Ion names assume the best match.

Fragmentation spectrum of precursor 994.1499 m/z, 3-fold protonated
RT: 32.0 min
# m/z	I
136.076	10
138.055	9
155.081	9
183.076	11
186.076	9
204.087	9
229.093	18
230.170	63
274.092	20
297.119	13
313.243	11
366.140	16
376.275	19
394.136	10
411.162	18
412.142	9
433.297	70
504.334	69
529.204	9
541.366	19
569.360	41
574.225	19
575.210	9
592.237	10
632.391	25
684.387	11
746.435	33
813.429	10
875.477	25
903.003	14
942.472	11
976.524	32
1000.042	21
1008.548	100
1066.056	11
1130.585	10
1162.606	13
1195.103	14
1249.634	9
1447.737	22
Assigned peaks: 376.275 is y1, 433.297 is y2, 504.334 is y3, 632.391 is y4, 746.435 is y5, 875.477 is y6, 976.524 is y7, 1162.606 is y8, 1249.634 is y9, 1447.737 is y11, 903.003 is y12++, 1008.548 is y14++, 1066.056 is y15++, 1130.585 is y16++, 1195.103 is y17++, 592.237 is b5, 1000.042 is y14-NH3++, 183.076 is b2-H2O, 297.119 is b3-H2O, 411.162 is b4-H2O, 412.142 is b4-NH3, 574.225 is b5-H2O, 575.210 is b5-NH3, 229.093 is int. NN, 569.360 is int. PNK[+229.1629], 684.387 is int. DPNK[+229.1629], 136.076 is Imm-Y, 230.170 is intact tag
ID: EANNYEEDPNK[+229.1629]PTSWTENQAGK[+229.1629] [secure, 99%]
Chemical formula: C122[13C]8H196N32[15N]2O46 | Error: +0.9 ppm | Share of listed intensity explained: 84% | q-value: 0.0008 | Order not shown by the fragments: E1-Y5, P9-N10, P12-T13

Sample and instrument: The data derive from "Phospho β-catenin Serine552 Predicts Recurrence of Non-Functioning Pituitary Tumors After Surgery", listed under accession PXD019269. Organism of origin: Homo sapiens. SDS lysis of frozen tumour tissue, pooling per subgroup, trypsin digestion, TMT 4-plex labelling, basic pH RP fractionation into 12 fractions, TiO2 phosphopeptide enrichment; nanoLC-MS/MS on Orbitrap Fusion/Velos, HCD, data-dependent. Recorded for this sample: material: pituitary tumour tissue; clinical group: non-functioning pituitary tumour; extract: TiO2 phosphopeptide enrichment; tmt channels: non-invasive/non-recurrent (126), invasive (127, 129), recurrent (130); fraction: bRPLC fraction 8. Proteolytic enzyme: trypsin. Ions fragmented via HCD.